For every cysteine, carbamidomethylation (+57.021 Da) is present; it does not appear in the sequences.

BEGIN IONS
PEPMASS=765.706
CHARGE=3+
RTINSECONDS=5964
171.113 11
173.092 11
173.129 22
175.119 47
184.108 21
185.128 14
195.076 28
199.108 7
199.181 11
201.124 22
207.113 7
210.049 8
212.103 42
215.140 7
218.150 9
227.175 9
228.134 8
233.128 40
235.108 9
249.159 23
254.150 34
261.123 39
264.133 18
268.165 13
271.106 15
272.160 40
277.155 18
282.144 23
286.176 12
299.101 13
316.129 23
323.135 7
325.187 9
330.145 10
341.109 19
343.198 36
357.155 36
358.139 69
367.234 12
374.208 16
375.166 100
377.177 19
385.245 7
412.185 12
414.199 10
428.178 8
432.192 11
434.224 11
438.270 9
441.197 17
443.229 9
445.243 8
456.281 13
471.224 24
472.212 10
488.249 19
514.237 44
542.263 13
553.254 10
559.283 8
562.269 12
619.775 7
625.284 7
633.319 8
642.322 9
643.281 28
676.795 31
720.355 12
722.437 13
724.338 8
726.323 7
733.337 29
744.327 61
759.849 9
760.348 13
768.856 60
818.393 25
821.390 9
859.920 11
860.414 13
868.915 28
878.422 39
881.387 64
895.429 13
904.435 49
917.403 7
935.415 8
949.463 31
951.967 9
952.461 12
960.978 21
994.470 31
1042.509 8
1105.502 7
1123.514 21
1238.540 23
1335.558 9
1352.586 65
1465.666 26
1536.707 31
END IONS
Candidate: NPYLATVAINDELHTEHSDR
P(correct): 0.99
Elemental formula: C98H151N29O35
Calculated mass: 2294.0927 Da
Backbone bonds with an ion: 17 of 19
Organism: Caenorhabditis elegans
Observed mass: 2294.096 Da
Fragment annotation: internal VA 171.113 | internal AT 173.092 | internal TV-CO 173.129 | y1 175.119 | a2 184.108 | internal LA 185.128 | b2-NH3 195.076 | internal TV 201.124 | b2 212.103 | internal IN 228.134 | internal PY-CO 233.128 | internal YL-CO 249.159 | internal ATV-H2O 254.150 | internal PY 261.123 | internal LAT-H2O 268.165 | internal ATV 272.160 | internal YL 277.155 | internal LAT 286.176 | internal ATVA 343.198 | b3-H2O 357.155 | b3-NH3 358.139 | internal PYL 374.208 | b3 375.166 | y3 377.177 | internal LATV 385.245 | internal AIND 414.199 | y7-H2O++ 432.192 | y7++ 441.197 | internal PYLA 445.243 | b4-NH3 471.224 | b4 488.249 | y4 514.237 | b5-NH3 542.263 | y9-H2O++ 553.254 | b5 559.283 | y10++ 619.775 | b6-H2O 642.322 | y5 643.281 | y11++ 676.795 | y12-H2O++ 724.338 | y6-H2O 726.323 | y12++ 733.337 | y6 744.327 | y13-H2O++ 759.849 | y13-NH3++ 760.348 | y13++ 768.856 | y14++ 818.393 | y15++ 868.915 | y7 881.387 | y16-H2O++ 895.429 | y16++ 904.435 | y17-H2O++ 951.967 | y17-NH3++ 952.461 | y17++ 960.978 | y8 994.470 | y18++ 1042.509 | y9-H2O 1105.502 | y9 1123.514 | y10 1238.540 | y11-NH3 1335.558 | y11 1352.586 | y12 1465.666 | y13 1536.707

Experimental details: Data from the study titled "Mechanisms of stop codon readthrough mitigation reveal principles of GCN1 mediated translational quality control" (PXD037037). The study's record names Caenorhabditis elegans and Homo sapiens. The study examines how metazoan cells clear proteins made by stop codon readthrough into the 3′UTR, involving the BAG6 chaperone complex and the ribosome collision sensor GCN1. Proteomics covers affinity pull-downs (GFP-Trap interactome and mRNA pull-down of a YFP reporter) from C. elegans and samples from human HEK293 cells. The protein sample was treated with trypsin for digestion. The spectra come from Q Exactive HF, and fragmentation was by HCD.